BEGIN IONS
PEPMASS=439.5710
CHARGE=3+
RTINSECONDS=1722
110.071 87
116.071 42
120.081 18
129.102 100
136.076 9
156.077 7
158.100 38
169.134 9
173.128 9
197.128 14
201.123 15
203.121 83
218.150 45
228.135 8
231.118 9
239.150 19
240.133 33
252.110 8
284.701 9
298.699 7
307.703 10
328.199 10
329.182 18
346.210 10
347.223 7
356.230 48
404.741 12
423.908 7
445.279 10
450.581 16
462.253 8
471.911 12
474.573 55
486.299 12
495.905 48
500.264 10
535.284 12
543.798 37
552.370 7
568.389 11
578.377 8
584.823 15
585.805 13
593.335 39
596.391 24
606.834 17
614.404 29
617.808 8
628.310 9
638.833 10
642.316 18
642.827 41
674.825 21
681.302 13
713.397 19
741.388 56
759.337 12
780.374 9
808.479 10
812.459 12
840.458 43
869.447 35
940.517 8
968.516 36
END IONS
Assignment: MVDREQLVQKA
Certainty: confident, 99%
Molecular formula: C55H97N17O18S
Calculated mass: 1315.6918 Da
Error: -0.5 ppm
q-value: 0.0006
From protein: 14-3-3 protein gamma (YWHAG, P61981)
Observed mass: 1315.691 Da
Order not shown by the fragments: D3-Q6, K10-A11
What each peak is:
a2	203.121
int. VQK	356.230
y2	218.150
y10(2+)	593.335
y9(2+)	543.798
y3-17	329.182
y2-17	201.123
y10-17(2+)	584.823
b6	759.337
y9-17(2+)	535.284
y3-18	328.199
y4	445.279
y3	346.210
b2	231.118

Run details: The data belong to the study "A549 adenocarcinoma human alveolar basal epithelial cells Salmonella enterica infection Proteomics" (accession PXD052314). The study's record names Escherichia coli and Homo sapiens. Experimental condition: strain: A549; material: cells. Protease: none. Fragmentation was carried out by HCD, with Orbitrap Exploris 480 as the instrument.